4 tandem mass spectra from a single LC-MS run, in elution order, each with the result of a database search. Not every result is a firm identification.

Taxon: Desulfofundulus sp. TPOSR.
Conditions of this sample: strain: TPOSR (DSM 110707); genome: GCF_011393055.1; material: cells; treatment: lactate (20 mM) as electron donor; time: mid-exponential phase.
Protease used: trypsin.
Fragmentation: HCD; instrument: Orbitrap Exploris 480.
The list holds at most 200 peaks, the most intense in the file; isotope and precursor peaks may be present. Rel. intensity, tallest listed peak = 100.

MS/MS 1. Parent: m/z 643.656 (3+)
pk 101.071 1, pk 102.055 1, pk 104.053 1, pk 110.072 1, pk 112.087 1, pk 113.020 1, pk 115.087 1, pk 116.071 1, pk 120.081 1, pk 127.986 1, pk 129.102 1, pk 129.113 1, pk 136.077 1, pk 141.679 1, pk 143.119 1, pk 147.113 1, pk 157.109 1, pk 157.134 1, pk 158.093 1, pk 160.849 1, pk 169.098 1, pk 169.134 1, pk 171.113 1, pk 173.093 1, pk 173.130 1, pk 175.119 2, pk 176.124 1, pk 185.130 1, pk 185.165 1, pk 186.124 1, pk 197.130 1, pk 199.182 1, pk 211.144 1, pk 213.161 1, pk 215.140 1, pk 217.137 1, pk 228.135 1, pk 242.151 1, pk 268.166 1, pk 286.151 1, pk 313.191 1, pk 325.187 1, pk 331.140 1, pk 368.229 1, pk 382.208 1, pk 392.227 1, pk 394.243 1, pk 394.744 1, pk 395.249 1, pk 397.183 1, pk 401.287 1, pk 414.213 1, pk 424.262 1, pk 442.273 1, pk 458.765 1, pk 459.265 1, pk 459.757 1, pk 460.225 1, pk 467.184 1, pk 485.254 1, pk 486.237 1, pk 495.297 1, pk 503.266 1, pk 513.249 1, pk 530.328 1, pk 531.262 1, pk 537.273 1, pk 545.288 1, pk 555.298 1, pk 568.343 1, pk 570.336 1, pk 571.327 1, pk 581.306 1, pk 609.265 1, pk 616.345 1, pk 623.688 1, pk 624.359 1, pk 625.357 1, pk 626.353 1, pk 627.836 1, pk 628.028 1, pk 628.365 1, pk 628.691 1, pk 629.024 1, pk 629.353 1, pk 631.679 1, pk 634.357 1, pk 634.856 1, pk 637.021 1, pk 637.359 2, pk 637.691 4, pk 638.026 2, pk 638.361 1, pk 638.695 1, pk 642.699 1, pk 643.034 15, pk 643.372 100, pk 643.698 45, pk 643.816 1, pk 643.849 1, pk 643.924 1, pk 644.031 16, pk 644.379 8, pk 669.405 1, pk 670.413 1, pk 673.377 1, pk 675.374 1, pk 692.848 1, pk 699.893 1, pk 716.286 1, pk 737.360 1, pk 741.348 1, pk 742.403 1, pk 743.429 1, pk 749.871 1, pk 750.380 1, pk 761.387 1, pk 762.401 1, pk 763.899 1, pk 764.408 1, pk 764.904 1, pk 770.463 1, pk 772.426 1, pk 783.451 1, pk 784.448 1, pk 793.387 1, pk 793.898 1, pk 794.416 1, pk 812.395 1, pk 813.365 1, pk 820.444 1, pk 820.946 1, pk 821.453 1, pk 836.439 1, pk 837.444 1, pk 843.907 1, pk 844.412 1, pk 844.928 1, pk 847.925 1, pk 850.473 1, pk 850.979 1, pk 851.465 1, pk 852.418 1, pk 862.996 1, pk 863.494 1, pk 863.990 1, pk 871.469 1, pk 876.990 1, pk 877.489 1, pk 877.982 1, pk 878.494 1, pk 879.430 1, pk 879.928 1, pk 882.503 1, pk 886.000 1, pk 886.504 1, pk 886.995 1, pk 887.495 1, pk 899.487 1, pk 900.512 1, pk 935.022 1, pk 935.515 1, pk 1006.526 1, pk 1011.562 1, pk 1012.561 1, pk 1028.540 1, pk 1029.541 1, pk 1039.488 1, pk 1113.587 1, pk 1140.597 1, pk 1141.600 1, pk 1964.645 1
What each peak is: 175.119 y1 +R, 609.265 y5, 737.360 y6 +K, 836.439 y7 +V, 1006.526 y9 +AV, 627.836 y11^2 +TF, 749.871 y13^2 +DE, 793.387 y14^2 +S, 843.907 y15^2 +T, 879.430 y16^2 +A, 171.113 b2 +GL, 242.151 b3 +A, 157.109 y1-H2O, 158.093 y1-NH3, 286.151 y2-H2O, 741.348 y13-NH3^2, 761.387 y14-CH4SO^2, 325.187 b4-H2O, 143.119 a2, 102.055 immonium E, 104.053 immonium M, 112.087 immonium R-NH3, 120.081 immonium F, 129.113 immonium R, 176.124 y1 13C, 837.444 y7 13C, 844.412 y15^2 13C, 879.928 y16^2 13C
Putative peptide: GLATSDETFAVVKAM[+15.9949]SER at M+1
Assignment confidence: 70%
Neutral mass: 1927.946 Da (M+1 peak)

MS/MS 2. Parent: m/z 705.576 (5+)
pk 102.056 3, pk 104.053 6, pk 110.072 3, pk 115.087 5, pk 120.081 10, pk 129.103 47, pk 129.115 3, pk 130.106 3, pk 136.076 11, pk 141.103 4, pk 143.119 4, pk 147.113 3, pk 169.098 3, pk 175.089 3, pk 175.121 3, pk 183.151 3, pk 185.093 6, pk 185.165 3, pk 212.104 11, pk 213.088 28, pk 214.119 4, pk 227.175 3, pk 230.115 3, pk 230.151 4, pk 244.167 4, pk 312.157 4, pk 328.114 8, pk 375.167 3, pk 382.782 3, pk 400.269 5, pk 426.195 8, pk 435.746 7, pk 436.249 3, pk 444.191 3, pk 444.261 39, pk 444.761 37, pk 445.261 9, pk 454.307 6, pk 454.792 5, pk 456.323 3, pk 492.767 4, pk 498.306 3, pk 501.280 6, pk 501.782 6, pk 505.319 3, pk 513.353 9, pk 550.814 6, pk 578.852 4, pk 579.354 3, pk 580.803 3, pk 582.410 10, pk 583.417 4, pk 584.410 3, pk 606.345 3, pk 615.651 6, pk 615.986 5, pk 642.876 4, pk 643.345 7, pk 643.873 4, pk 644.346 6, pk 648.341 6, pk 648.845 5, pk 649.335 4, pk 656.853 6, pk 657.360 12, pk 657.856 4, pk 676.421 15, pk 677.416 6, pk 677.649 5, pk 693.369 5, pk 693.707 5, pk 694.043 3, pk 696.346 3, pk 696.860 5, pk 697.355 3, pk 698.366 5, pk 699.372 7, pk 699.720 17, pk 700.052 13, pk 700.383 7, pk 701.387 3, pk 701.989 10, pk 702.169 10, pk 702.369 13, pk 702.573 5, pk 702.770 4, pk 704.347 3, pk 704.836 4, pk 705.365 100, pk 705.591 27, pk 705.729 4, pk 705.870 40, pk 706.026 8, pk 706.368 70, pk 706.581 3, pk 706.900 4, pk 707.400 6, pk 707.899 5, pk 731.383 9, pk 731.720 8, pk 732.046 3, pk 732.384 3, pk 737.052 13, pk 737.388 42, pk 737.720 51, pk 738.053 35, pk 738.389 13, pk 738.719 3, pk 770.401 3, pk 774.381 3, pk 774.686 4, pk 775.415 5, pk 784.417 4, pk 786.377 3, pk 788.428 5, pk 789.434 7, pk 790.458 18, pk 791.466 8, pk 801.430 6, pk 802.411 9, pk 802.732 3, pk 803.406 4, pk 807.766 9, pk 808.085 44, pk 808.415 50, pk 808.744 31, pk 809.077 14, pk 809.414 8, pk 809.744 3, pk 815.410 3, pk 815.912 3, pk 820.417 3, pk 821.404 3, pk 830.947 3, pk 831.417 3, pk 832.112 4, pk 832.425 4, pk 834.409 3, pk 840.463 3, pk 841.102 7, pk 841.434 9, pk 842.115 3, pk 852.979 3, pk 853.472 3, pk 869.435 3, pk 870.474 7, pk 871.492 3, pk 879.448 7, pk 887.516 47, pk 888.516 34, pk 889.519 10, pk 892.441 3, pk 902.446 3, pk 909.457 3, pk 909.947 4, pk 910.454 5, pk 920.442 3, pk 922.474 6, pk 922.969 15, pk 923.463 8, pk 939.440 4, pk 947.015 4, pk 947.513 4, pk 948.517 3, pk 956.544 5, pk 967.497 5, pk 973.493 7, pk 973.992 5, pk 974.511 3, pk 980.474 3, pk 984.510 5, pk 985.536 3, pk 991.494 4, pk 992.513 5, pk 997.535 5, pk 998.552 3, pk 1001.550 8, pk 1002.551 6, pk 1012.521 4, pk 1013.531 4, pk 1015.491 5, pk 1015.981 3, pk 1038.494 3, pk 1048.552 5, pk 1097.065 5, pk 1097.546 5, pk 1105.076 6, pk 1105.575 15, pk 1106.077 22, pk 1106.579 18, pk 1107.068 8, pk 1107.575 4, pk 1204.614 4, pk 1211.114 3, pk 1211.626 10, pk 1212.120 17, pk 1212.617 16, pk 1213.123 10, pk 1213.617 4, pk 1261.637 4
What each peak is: 147.113 y1 +K, 244.167 y2 +P, 400.269 y3 +R, 513.353 y4 +I, 676.421 y5 +Y, 790.458 y6 +N, 887.516 y7 +P, 444.261 y7^2, 1001.550 y8 +N, 501.280 y8^2, 550.814 y9^2 +V, 656.853 y11^2 +PD, 815.410 y14^2 +TTD, 1048.552 b18^2, 699.372 b18^3, 1212.120 b21^2 +DPD, 1261.637 b22^2 +V, 879.448 b23^3 +N, 129.103 y1-H2O, 870.474 y7-NH3, 435.746 y7-NH3^2, 984.510 y8-NH3, 492.767 y8-NH3^2, 648.341 y11-NH3^2, 1097.065 b19-H2O^2, 1097.546 b19-NH3^2, 312.157 int PDV, 328.114 int DPD, 375.167 int PNY, 102.056 immonium E, 104.053 immonium M, 120.081 immonium F, 129.115 immonium R, 136.076 immonium Y, 130.106 y1-H2O 13C, 436.249 y7-NH3^2 13C, 444.761 y7^2 13C, 445.261 y7^2 13C2, 501.782 y8^2 13C, 648.845 y11-NH3^2 13C, 657.360 y11^2 13C, 657.856 y11^2 13C2, 791.466 y6 13C, 815.912 y14^2 13C, 888.516 y7 13C, 889.519 y7 13C2, 1002.551 y8 13C, 1212.617 b21^2 13C, 1213.123 b21^2 13C2, 1213.617 b21^2 13C3
Putative peptide: ARVLKPLDTFEQYKGM[+15.9949]TTDPDVNPNYIRPK at M+1
Assignment confidence: 45%
Alternative assignments: ARVLKP[+15.9949]LDTFEQYKGMTTDPDVNPNYIRPK at M+1, 45%
Neutral mass: 3522.844 Da (M+1 peak)

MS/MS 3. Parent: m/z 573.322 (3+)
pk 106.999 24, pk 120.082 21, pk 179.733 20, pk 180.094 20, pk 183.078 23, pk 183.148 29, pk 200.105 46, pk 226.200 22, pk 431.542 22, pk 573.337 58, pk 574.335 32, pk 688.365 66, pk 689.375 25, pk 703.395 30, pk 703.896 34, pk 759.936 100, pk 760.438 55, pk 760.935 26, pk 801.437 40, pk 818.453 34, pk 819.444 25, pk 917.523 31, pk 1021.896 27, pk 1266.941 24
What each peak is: 688.365 y6, 801.437 y7 +L, 703.395 y12^2, 759.936 y13^2 +I, 200.105 b2 +AQ, 818.453 b7, 917.523 b8 +V, 183.078 b2-NH3, 703.896 y12^2 13C, 760.438 y13^2 13C, 760.935 y13^2 13C2
Putative peptide: AQIQELIVLGELVDR + a sodium ion in place of a proton (+21.982 Da) (site open)
Assignment confidence: 40%
Neutral mass: 1716.944 Da

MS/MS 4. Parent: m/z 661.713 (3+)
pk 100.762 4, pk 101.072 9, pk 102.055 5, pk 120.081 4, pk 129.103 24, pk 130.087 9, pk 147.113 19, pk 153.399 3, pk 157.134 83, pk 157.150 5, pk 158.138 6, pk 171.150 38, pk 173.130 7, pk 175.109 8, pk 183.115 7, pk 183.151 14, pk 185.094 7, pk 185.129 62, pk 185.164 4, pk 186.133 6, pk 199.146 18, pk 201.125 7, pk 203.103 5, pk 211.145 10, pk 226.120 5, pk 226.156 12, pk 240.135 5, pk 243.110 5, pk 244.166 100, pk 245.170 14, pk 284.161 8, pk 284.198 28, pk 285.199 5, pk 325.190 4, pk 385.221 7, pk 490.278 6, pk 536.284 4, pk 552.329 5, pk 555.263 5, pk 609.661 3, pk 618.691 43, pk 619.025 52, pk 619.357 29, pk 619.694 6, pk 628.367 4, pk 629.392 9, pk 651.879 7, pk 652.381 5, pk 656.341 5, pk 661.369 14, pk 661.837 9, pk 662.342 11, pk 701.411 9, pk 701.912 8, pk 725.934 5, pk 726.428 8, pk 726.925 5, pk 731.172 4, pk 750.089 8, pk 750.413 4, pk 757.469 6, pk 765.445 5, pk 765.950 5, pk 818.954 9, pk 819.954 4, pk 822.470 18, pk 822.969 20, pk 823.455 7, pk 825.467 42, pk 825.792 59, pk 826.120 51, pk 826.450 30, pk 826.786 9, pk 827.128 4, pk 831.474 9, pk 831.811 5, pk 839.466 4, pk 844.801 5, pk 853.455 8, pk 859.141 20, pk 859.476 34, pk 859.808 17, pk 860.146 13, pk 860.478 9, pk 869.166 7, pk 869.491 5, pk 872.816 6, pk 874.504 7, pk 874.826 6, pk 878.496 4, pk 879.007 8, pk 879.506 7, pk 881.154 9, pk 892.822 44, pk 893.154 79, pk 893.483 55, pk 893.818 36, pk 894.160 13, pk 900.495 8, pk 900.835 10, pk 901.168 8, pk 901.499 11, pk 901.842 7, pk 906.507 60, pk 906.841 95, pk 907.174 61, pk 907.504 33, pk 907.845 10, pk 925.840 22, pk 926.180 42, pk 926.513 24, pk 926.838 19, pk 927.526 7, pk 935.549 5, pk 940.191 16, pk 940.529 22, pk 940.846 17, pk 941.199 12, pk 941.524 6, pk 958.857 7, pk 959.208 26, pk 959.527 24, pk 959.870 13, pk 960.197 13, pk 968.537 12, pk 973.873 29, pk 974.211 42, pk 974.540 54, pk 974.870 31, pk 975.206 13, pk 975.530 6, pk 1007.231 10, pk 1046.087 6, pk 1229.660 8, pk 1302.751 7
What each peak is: 147.113 y1 +K, 1302.751 y11, 651.879 y11^2, 701.411 y12^2 +V, 765.445 y13^2 +Q, 822.470 y14^2 +N, 879.007 y15^2 +L, 618.691 y16^3 +P, 226.120 b3 +GAP, 129.103 y1-H2O, 130.087 y1-NH3, 385.221 y3-H2O, 101.072 a2, 102.055 immonium E, 619.025 y16^3 13C, 619.357 y16^3 13C2, 619.694 y16^3 13C3, 652.381 y11^2 13C, 701.912 y12^2 13C, 765.950 y13^2 13C, 822.969 y14^2 13C, 879.506 y15^2 13C
Putative peptide: GAPLNQVAETLMKIIQQK at M+1
Assignment confidence: 90%
Molecular formula: C87H152N24O26S; Neutral mass: 1982.117 Da (M+1 peak); Stretches of unproven order: G1-A2, A8-Q17